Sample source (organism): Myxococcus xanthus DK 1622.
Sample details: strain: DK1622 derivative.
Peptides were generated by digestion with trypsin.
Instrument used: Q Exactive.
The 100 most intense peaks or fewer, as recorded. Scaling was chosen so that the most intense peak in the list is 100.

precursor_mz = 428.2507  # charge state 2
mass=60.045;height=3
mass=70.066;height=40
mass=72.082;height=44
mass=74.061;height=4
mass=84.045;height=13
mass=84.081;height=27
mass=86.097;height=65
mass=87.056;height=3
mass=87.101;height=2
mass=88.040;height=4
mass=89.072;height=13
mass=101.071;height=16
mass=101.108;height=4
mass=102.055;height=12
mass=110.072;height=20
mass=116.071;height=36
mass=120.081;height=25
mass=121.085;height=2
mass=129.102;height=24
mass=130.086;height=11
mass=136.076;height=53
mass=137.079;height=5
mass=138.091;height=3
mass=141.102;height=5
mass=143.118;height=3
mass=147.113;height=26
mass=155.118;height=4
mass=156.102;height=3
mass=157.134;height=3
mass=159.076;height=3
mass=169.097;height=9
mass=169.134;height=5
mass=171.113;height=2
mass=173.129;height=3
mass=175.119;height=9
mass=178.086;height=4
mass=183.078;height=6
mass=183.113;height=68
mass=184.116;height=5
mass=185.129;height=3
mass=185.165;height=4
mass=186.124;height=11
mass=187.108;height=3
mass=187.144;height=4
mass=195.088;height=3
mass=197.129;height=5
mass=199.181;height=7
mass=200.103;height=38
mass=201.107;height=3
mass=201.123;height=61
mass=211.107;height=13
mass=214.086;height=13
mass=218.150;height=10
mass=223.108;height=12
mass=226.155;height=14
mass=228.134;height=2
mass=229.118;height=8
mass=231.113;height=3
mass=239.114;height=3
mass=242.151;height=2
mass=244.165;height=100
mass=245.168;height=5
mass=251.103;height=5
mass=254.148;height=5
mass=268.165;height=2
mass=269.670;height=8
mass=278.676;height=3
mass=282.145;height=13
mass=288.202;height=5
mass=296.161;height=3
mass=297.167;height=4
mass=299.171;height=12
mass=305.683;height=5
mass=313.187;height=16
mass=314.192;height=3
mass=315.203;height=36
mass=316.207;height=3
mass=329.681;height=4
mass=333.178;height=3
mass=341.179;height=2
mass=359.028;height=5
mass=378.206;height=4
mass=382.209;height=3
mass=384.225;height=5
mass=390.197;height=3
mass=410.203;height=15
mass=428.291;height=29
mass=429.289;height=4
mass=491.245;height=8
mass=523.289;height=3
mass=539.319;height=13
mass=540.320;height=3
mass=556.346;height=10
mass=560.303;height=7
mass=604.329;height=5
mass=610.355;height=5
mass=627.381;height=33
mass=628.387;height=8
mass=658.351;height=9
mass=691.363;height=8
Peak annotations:
147.113: y1
244.165: y2
315.203: y3
556.346: y5
278.676: y5^2+
627.381: y6
229.118: b2
129.102: y1-H2O
130.086: y1-NH3
226.155: y2-H2O
539.319: y5-NH3
610.355: y6-NH3
305.683: y6-NH3^2+
211.107: b2-H2O
282.145: b3-H2O
410.203: b4-H2O
523.289: b5-H2O
102.055: a1
201.123: a2
141.102: internal AP-CO
143.118: internal VA-CO
157.134: internal LA-CO
169.097: internal AP
171.113: internal VA
185.129: internal LA
200.103: internal AQ
242.151: internal QL
299.171: internal VAQ
313.187: internal AQL
384.225: internal AQLA
70.066: P immonium
72.082: V immonium
84.045: E-H2O immonium
84.081: K-NH3 immonium
86.097: L/I immonium
101.071: Q immonium
101.108: K immonium
87.101: L/I immonium M+1
201.107: internal AQ M+1
245.168: y2 M+1
314.192: internal AQL M+1
316.207: y3 M+1
540.320: y5-NH3 M+1
628.387: y6 M+1
Proposed sequence: EVAQLAPK
Match probability: 99%
Modifications: none; Chemical formula: C38H66N10O12; Calculated monoisotopic mass: 854.4862 Da; Precursor mass error: +0.8 ppm; Share of listed intensity explained: 60%; Cleavages seen: 5 of 7; Protein match: YicC family protein (MXAN_4706, Q1D3A5); Position in protein: 172-179; Neutral mass: 854.487 Da; Stretches of unproven order: E1-V2, Q4-L5